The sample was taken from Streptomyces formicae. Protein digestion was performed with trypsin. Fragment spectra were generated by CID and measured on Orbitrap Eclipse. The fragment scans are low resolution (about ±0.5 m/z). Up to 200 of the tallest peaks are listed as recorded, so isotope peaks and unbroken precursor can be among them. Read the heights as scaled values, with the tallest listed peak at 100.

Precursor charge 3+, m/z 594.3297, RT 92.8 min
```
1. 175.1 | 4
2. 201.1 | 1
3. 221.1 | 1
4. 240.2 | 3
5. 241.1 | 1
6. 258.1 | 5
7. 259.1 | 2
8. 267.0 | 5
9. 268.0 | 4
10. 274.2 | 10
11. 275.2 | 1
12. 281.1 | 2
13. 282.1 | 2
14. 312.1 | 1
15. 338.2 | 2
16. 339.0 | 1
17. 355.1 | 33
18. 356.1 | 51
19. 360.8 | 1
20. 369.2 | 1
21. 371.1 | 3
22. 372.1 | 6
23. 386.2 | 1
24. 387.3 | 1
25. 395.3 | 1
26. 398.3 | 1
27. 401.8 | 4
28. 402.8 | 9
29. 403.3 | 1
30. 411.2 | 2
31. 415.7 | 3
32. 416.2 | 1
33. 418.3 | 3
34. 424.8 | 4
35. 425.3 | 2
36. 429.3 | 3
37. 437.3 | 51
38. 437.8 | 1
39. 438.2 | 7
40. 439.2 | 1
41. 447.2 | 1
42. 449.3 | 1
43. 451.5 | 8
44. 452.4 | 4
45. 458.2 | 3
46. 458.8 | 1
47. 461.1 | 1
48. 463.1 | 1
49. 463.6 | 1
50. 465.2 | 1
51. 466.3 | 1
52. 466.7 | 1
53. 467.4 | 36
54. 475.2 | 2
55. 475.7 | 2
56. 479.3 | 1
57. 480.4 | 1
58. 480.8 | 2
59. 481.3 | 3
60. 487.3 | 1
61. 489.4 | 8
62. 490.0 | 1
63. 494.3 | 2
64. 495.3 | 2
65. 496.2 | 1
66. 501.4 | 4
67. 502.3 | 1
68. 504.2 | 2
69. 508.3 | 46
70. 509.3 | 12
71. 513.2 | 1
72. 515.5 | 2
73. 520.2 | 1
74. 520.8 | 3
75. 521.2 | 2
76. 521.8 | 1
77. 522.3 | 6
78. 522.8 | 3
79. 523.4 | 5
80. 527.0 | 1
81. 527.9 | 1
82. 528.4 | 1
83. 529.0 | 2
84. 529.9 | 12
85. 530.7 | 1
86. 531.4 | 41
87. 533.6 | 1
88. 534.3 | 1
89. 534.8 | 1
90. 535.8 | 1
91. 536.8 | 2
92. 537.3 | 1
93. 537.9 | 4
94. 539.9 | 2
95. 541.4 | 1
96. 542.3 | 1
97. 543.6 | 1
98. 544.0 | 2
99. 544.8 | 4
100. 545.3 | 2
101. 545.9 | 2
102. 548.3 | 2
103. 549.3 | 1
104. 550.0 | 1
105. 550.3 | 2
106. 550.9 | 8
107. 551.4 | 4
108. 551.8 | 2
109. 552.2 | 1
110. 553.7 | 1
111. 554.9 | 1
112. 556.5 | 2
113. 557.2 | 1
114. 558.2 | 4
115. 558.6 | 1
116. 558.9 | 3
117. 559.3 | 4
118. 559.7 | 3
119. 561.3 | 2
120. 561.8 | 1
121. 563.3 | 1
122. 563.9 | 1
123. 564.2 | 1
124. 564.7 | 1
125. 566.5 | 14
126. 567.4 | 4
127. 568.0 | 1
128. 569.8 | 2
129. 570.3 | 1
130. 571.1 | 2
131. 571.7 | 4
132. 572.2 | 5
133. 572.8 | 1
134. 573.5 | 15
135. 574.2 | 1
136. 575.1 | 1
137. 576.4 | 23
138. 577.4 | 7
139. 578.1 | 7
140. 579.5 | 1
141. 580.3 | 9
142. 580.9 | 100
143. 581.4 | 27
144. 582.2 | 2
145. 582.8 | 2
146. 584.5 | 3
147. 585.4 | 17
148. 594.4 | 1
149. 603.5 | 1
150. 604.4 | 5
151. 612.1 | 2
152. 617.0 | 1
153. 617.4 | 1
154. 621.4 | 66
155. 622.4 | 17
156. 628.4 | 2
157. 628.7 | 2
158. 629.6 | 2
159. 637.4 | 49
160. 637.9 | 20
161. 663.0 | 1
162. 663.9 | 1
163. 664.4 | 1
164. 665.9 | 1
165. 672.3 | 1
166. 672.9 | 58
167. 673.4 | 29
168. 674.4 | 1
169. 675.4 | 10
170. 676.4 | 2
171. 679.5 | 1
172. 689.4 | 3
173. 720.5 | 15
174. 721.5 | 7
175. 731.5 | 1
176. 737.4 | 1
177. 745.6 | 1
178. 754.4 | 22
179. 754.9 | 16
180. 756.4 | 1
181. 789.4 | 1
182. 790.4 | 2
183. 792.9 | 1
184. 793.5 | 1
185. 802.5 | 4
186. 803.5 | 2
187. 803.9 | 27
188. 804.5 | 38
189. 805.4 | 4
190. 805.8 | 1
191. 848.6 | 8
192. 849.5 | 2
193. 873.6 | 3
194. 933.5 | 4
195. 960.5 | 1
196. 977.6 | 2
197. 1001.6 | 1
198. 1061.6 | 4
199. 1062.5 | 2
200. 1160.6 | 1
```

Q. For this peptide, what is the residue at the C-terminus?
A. Arginine, i.e. R.

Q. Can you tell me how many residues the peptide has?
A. A total of 13 residues.

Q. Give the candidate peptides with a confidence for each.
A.
- (+304.21)-LADAEEQVLAYVR, probability 99%

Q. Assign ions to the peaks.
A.
mz,ion
580.9,b8^2+
621.4,y5
672.9,b10^2+
437.3,y3
637.4,b9^2+
508.3,y4
531.4,b7^2+
804.5,b5
467.4,b6^2+
803.9,b12^2+
576.4,a3
754.4,b11^2+
622.4,y5 13C
720.5,y6
509.3,y4 13C
675.4,b4
274.2,y2
402.8,b5^2+
848.6,y7
489.4,b2
721.5,y6 13C
805.4,b5 13C
175.1,y1
1061.6,b7
933.5,b6
424.8,y7^2+
418.3,b1
977.6,y8
849.5,y7 13C
1062.5,b7 13C
676.4,b4 13C